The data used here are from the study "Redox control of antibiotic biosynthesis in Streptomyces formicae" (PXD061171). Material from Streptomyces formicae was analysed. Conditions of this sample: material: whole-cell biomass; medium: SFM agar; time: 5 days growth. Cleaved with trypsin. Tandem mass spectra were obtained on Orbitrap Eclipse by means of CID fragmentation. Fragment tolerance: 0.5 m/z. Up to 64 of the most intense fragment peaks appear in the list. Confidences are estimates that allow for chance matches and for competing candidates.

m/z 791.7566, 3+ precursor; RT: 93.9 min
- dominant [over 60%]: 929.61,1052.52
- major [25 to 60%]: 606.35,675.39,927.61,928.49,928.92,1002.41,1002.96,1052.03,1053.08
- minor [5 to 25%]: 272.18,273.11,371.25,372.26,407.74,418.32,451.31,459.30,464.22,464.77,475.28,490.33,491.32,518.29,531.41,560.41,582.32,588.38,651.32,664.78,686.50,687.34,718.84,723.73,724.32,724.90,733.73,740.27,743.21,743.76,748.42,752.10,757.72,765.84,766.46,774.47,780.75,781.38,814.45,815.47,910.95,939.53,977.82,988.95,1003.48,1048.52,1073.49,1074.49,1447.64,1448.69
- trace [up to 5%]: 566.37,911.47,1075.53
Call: (+304.21)-GQPVQLPLYYDNYFVPR - 0.90
PTMs: a TMTpro tag on the N-terminus | Molecular formula: C107[13C]7H166N24[15N]2O29 | Theoretical neutral mass: 2372.2490 Da | Precursor mass error: -0.4 ppm | Cleavages seen: 9 of 16 | Species: Streptomyces formicae | Precursor neutral mass: 2372.248 Da | Peptide ends: one end was not made by the enzyme
Ions assigned: b15²⁺ = 1052.03, y10²⁺ = 675.39, b13²⁺ = 928.92, b14²⁺ = 1002.41, b6 = 927.61, y2 = 272.18, y11²⁺ = 724.32, y3 = 371.25, b2 = 490.33, b5 = 814.45, b4 = 686.50, y8 = 1073.49, y4 = 518.29, b2 13C = 491.32, b8-H2O²⁺ = 560.41